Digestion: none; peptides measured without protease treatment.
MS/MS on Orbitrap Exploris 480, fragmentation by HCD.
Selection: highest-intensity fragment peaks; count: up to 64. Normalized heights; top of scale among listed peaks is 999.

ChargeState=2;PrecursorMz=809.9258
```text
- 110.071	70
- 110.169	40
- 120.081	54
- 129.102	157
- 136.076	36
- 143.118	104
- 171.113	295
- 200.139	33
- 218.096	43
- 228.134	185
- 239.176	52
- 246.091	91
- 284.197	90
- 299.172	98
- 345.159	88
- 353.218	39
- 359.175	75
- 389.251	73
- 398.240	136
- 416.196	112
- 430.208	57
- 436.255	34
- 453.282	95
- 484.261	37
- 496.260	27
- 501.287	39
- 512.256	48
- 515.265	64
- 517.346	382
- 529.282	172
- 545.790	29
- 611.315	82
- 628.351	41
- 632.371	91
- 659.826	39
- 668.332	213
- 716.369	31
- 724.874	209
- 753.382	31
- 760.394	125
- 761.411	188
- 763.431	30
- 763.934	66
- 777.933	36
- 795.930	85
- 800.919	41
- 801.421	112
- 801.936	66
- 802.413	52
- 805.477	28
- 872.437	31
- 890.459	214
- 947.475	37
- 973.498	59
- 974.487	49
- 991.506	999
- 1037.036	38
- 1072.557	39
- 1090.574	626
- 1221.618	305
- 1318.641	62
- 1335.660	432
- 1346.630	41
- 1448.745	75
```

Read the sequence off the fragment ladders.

For the precursor at m/z 809.9258 in charge state 2+, the neutral mass is 1617.837 Da.

Stepping through the y ions from the C-terminus, beginning from water plus a proton (19.018):
y? 389.251: +370.233 = a gap (residues unknown)
y? 517.346: +128.095 = K
y? 632.371: +115.025 = D
y? 761.411: +129.040 = E
y? 890.459: +129.048 = E
y? 991.506: +101.047 = T
y? 1090.574: +99.068 = V
y? 1221.618: +131.044 = M
y? 1335.660: +114.042 = N
y? 1448.745: +113.085 = L/I
What remains between the final y ion and the whole peptide (MH+)? 170.10 = possibly A + V, or G + L/I (order not shown)

The b ions, taken from the N-terminus, build up from a proton (1.007):
b2 171.113: +170.106 = possibly A + V, or G + L/I (order not shown)
b3 284.197: +113.084 = L/I
b4 398.240: +114.043 = N
b5 529.282: +131.042 = M
b6 628.351: +99.069 = V

Partial sequence: [170.106]LNMVTEEDK[370.233]. L = Leu or Ile.

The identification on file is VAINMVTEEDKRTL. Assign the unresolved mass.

170.106 = VA (calculated 170.106)
370.233 = RTL (calculated 370.233)
The whole peptide comes to 1617.840 Da, against 1617.837 measured.

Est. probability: 0.99
Labelled peaks: 143.118 a2; 171.113 b2; 200.139 int(IN-CO); 218.096 int(NM-CO); 228.134 int(IN); 246.091 int(NM); 284.197 b3; 299.172 int(AIN); 345.159 int(NMV); 359.175 int(INM); 389.251 y3; 398.240 b4; 496.260 y8++; 501.287 a5; 512.256 b5-NH3; 517.346 y4; 529.282 b5; 545.790 y9++; 611.315 y10++; 628.351 b6; 632.371 y5; 659.826 y11-NH3++; 668.332 y11++; 724.874 y12++; 760.394 y13++; 761.411 y6; 800.919 parent-H2O++; 801.421 parent-NH3++; 890.459 y7; 973.498 y8-H2O; 974.487 y8-NH3; 991.506 y8; 1072.557 y9-H2O; 1090.574 y9; 1221.618 y10; 1318.641 y11-NH3; 1335.660 y11; 1448.745 y12